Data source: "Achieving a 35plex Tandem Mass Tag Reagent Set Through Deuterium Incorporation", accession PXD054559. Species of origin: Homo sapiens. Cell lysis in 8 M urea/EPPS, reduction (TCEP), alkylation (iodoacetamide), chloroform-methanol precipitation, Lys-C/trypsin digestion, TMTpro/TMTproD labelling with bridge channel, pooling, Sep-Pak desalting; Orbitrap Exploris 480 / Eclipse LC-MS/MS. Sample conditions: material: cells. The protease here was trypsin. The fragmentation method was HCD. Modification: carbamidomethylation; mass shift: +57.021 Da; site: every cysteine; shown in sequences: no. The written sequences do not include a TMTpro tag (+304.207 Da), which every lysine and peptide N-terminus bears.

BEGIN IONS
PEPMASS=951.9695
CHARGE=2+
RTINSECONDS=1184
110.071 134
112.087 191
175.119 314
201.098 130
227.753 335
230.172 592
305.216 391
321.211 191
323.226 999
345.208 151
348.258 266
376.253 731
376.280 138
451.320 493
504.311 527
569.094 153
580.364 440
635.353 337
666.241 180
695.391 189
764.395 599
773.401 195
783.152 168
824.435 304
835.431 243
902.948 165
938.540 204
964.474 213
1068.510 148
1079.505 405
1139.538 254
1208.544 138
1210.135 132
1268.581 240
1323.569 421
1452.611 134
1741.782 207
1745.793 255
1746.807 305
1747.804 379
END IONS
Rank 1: AQMEAEDEDEK
Confidence: firm
Modified residues: only the fixed ones | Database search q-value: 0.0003
Peak labels: {"305.216": "cleaved tag", "348.258": "a1", "376.253": "b1", "451.320": "y1", "504.311": "b2", "580.364": "y2", "635.353": "b3", "695.391": "y3", "764.395": "b4", "824.435": "y4", "835.431": "b5", "964.474": "b6", "1068.510": "y6", "1079.505": "b7", "1139.538": "y7", "1208.544": "b8", "1268.581": "y8", "1323.569": "b9", "1452.611": "b10"}